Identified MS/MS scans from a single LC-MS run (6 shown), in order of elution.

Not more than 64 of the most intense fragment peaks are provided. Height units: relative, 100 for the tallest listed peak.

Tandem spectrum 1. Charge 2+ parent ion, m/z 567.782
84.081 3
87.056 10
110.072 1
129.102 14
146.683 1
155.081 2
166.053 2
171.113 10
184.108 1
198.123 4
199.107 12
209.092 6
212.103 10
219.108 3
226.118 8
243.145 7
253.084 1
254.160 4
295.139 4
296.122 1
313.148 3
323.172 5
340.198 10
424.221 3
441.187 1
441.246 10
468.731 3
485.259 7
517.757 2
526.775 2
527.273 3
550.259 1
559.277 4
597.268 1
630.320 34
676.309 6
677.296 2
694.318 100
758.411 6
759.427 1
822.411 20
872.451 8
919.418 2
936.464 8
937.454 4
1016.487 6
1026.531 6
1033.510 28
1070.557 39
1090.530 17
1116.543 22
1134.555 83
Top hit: TPNKPSRTSM(ox)
Match confidence: firm
Modifications: oxidation on M10; Source protein: Sarcoplasmic/endoplasmic reticulum calcium ATPase 2 (ATP2A2, P16615); Position in protein: 499-508; Species: Homo sapiens
Identified fragments:
84.081 3 immonium K-NH3
87.056 10 immonium N
110.072 1 unknown
129.102 14 unknown
146.683 1 unknown
155.081 2 unknown
166.053 2 y1
171.113 10 a2
184.108 1 int. PN-CO
198.123 4 unknown
199.107 12 b2
209.092 6 unknown
212.103 10 int. PN
219.108 3 unknown
226.118 8 unknown
243.145 7 int. NK
253.084 1 y2
254.160 4 unknown
295.139 4 b3-H2O
296.122 1 b3-NH3
313.148 3 b3
323.172 5 unknown
340.198 10 int. PNK
424.221 3 b4-NH3
441.187 1 unknown
441.246 10 b4
468.731 3 y8(2+)
485.259 7 b9(2+)
517.757 2 unknown
526.775 2 unknown
527.273 3 unknown
550.259 1 unknown
559.277 4 unknown
597.268 1 y5
630.320 34 y6-CH4SO
676.309 6 y6-H2O
677.296 2 y6-NH3
694.318 100 y6
758.411 6 y7-CH4SO
759.427 1 unknown
822.411 20 y7
872.451 8 unknown
919.418 2 y8-NH3
936.464 8 y8
937.454 4 unknown
1016.487 6 y9-NH3
1026.531 6 unknown
1033.510 28 y9
1070.557 39 unknown
1090.530 17 unknown
1116.543 22 unknown
1134.555 83 prec

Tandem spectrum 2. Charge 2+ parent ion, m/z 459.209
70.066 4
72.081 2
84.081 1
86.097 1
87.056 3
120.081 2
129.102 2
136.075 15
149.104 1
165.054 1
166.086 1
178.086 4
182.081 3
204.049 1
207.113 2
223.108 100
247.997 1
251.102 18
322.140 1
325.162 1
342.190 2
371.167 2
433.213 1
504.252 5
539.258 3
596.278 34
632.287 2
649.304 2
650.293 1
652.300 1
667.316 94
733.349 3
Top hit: SYAGGRGSY
Match confidence: firm
Modifications: none; Source protein: Heterogeneous nuclear ribonucleoprotein K (HNRNPK, P61978); Position in protein: 372-380; Species: Homo sapiens
Identified fragments:
70.066 4 unknown
72.081 2 unknown
84.081 1 unknown
86.097 1 unknown
87.056 3 unknown
120.081 2 unknown
129.102 2 unknown
136.075 15 immonium Y
149.104 1 unknown
165.054 1 unknown
166.086 1 unknown
178.086 4 unknown
182.081 3 y1
204.049 1 unknown
207.113 2 unknown
223.108 100 a2
247.997 1 unknown
251.102 18 b2
322.140 1 b3
325.162 1 unknown
342.190 2 int. AGGR
371.167 2 unknown
433.213 1 unknown
504.252 5 unknown
539.258 3 y5
596.278 34 y6
632.287 2 b7-NH3
649.304 2 b7
650.293 1 y7-NH3
652.300 1 unknown
667.316 94 y7
733.349 3 unknown

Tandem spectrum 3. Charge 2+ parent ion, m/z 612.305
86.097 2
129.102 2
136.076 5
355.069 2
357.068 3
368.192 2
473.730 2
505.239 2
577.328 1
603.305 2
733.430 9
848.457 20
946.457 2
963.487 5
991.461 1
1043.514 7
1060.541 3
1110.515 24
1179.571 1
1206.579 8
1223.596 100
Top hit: YPDDRTSRTL
Match confidence: firm
Modifications: none; Source protein: Ras GTPase-activating protein nGAP (RASAL2, Q9UJF2); Position in protein: 498-507; Species: Homo sapiens
Identified fragments:
86.097 2 immonium L/I
129.102 2 unknown
136.076 5 immonium Y
355.069 2 unknown
357.068 3 unknown
368.192 2 unknown
473.730 2 y8-NH3(2+)
505.239 2 unknown
577.328 1 y5
603.305 2 prec-H2O(2+)
733.430 9 y6
848.457 20 y7
946.457 2 y8-NH3
963.487 5 y8
991.461 1 b8
1043.514 7 y9-NH3
1060.541 3 y9
1110.515 24 unknown
1179.571 1 unknown
1206.579 8 unknown
1223.596 100 prec

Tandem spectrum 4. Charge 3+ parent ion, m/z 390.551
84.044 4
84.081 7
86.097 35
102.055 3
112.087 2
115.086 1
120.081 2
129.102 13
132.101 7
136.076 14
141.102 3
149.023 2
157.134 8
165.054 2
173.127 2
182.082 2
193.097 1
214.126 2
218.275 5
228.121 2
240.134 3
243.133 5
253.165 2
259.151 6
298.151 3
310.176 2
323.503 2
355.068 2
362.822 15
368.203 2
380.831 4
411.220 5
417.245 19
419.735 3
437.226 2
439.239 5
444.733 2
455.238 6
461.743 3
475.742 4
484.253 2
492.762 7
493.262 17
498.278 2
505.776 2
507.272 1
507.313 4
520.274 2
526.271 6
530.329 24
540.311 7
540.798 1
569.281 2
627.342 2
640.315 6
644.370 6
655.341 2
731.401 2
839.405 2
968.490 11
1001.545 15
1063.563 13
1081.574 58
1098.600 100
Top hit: APRNSNLREL
Match confidence: firm
Modifications: none; Source protein: RNA-binding protein 33 (RBM33, Q96EV2); Position in protein: 702-711; Species: Homo sapiens
Identified fragments:
84.044 4 immonium E-H2O
84.081 7 unknown
86.097 35 immonium L/I
102.055 3 immonium E
112.087 2 immonium R-NH3
115.086 1 unknown
120.081 2 unknown
129.102 13 unknown
132.101 7 y1
136.076 14 unknown
141.102 3 a2
149.023 2 unknown
157.134 8 unknown
165.054 2 unknown
173.127 2 unknown
182.082 2 unknown
193.097 1 unknown
214.126 2 unknown
218.275 5 unknown
228.121 2 unknown
240.134 3 unknown
243.133 5 y2-H2O
253.165 2 unknown
259.151 6 unknown
298.151 3 unknown
310.176 2 unknown
323.503 2 unknown
355.068 2 unknown
362.822 15 unknown
368.203 2 int. PRN
380.831 4 unknown
411.220 5 unknown
417.245 19 y3
419.735 3 unknown
437.226 2 unknown
439.239 5 b4
444.733 2 unknown
455.238 6 int. PRNS
461.743 3 unknown
475.742 4 unknown
484.253 2 unknown
492.762 7 y8-NH3(2+)
493.262 17 unknown
498.278 2 a5
505.776 2 unknown
507.272 1 unknown
507.313 4 unknown
520.274 2 unknown
526.271 6 b5
530.329 24 y4
540.311 7 unknown
540.798 1 y9-H2O(2+)
569.281 2 int. PRNSN
627.342 2 y5-NH3
640.315 6 b6
644.370 6 y5
655.341 2 unknown
731.401 2 y6
839.405 2 unknown
968.490 11 unknown
1001.545 15 y8
1063.563 13 unknown
1081.574 58 y9-NH3
1098.600 100 y9

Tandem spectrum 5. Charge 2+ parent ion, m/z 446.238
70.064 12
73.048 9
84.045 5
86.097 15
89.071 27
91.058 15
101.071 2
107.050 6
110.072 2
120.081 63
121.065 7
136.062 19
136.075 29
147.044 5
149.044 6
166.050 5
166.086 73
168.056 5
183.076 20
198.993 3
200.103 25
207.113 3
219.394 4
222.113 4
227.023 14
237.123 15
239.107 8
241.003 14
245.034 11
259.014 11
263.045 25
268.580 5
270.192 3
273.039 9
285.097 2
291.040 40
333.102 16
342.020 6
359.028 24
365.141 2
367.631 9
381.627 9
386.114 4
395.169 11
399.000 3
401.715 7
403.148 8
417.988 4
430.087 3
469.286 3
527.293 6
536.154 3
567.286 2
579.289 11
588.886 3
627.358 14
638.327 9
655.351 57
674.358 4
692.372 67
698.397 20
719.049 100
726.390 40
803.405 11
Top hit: AQIRGEAF
Match confidence: firm
Modifications: none; Source protein: Matrix metalloproteinase-17 (MMP17, Q9ULZ9); Position in protein: 340-347; Species: Homo sapiens
Identified fragments:
70.064 12 unknown
73.048 9 unknown
84.045 5 immonium E-H2O
86.097 15 immonium L/I
89.071 27 unknown
91.058 15 unknown
101.071 2 immonium Q
107.050 6 unknown
110.072 2 unknown
120.081 63 immonium F
121.065 7 unknown
136.062 19 unknown
136.075 29 unknown
147.044 5 unknown
149.044 6 unknown
166.050 5 unknown
166.086 73 y1
168.056 5 unknown
183.076 20 b2-NH3
198.993 3 unknown
200.103 25 b2
207.113 3 unknown
219.394 4 unknown
222.113 4 unknown
227.023 14 unknown
237.123 15 y2
239.107 8 unknown
241.003 14 unknown
245.034 11 unknown
259.014 11 unknown
263.045 25 unknown
268.580 5 unknown
270.192 3 int. IR
273.039 9 unknown
285.097 2 unknown
291.040 40 unknown
333.102 16 unknown
342.020 6 unknown
359.028 24 unknown
365.141 2 unknown
367.631 9 unknown
381.627 9 unknown
386.114 4 unknown
395.169 11 unknown
399.000 3 unknown
401.715 7 y7-H2O(2+)
403.148 8 unknown
417.988 4 unknown
430.087 3 unknown
469.286 3 b4
527.293 6 unknown
536.154 3 unknown
567.286 2 unknown
579.289 11 y5
588.886 3 unknown
627.358 14 a6
638.327 9 b6-NH3
655.351 57 b6
674.358 4 y6-H2O
692.372 67 y6
698.397 20 a7
719.049 100 unknown
726.390 40 b7
803.405 11 y7-NH3

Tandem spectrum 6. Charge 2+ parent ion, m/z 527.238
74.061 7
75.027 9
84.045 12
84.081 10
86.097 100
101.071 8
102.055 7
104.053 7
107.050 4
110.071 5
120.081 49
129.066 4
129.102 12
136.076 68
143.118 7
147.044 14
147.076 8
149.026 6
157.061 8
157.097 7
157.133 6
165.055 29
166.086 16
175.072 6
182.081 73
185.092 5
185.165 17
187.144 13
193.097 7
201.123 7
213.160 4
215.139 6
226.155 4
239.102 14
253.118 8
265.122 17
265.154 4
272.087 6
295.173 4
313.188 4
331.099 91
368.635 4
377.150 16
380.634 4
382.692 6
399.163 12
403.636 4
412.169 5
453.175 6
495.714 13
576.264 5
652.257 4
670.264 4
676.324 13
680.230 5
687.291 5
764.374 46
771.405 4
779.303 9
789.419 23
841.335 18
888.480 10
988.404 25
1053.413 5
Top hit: SSDPDRMFV
Match confidence: good
Modifications: none; Source protein: DDB1- and CUL4-associated factor 1 (DCAF1, Q9Y4B6); Position in protein: 289-297; Species: Homo sapiens
Identified fragments:
74.061 7 unknown
75.027 9 unknown
84.045 12 unknown
84.081 10 unknown
86.097 100 unknown
101.071 8 unknown
102.055 7 unknown
104.053 7 immonium M
107.050 4 unknown
110.071 5 unknown
120.081 49 immonium F
129.066 4 unknown
129.102 12 unknown
136.076 68 unknown
143.118 7 unknown
147.044 14 unknown
147.076 8 a2
149.026 6 unknown
157.061 8 b2-H2O
157.097 7 unknown
157.133 6 unknown
165.055 29 unknown
166.086 16 unknown
175.072 6 b2
182.081 73 unknown
185.092 5 unknown
185.165 17 unknown
187.144 13 unknown
193.097 7 unknown
201.123 7 unknown
213.160 4 unknown
215.139 6 unknown
226.155 4 unknown
239.102 14 unknown
253.118 8 unknown
265.122 17 unknown
265.154 4 y2
272.087 6 b3-H2O
295.173 4 unknown
313.188 4 unknown
331.099 91 unknown
368.635 4 unknown
377.150 16 unknown
380.634 4 unknown
382.692 6 y6(2+)
399.163 12 unknown
403.636 4 unknown
412.169 5 unknown
453.175 6 unknown
495.714 13 unknown
576.264 5 unknown
652.257 4 unknown
670.264 4 unknown
676.324 13 unknown
680.230 5 unknown
687.291 5 unknown
764.374 46 y6
771.405 4 unknown
779.303 9 unknown
789.419 23 unknown
841.335 18 unknown
888.480 10 unknown
988.404 25 unknown
1053.413 5 unknown

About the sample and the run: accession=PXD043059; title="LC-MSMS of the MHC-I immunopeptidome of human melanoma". The sample comes from Homo sapiens. The study maps the MHC class I immunopeptidome of human melanoma to identify tumor antigens for immunotherapy. HLA class I-bound peptides were immunopurified and sequenced by LC-MS/MS, and the peptides were identified against sample-specific databases built from RNA-sequencing. The deposited runs come from several melanoma samples (cell lines or tumor tissues), each injected once or twice, with no treatment groups. Conditions of this sample: extract: MHC class I immunoprecipitated peptides. No protease was added before measurement. Mass spectrometer: orbitrap.